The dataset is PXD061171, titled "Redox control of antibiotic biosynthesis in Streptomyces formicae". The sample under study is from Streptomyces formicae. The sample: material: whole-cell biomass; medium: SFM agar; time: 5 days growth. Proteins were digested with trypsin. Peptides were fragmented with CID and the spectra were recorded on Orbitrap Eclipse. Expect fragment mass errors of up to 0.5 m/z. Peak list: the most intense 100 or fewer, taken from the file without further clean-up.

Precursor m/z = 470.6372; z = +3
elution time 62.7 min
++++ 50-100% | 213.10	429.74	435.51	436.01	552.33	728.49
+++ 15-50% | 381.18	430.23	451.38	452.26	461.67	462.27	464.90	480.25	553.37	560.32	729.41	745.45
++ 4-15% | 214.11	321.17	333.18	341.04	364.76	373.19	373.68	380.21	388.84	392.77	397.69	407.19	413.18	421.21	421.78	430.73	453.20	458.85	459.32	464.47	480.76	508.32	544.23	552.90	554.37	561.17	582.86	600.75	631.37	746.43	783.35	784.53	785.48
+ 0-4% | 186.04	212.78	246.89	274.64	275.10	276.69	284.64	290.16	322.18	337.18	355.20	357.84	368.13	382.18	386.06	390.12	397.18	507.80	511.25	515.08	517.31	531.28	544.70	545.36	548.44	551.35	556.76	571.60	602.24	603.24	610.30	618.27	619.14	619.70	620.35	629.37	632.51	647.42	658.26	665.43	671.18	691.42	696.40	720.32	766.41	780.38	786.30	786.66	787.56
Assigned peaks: y1+ = 451.38, y2+ = 552.33, b3+ = 560.32, b4+ = 631.37, b5+ = 745.45, b5++ = 373.19, b6++ = 429.74, b7++ = 480.25, precursor-H2O+++ = 464.90, y1+ 13C = 452.26, b3+ 13C = 561.17, b4+ 13C = 632.51
Peptide: (tmtpro)-VGVANITK(tmtpro) (prob. 99%)
PTMs: a TMTpro tag on the N-terminus and a TMTpro tag on K8
Elemental formula: C51[13C]14H114N12[15N]4O17
Backbone bonds with an ion: 5 of 7
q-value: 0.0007
Observed mass: 1408.890 Da
Order not fixed by the main ion series: V1-V3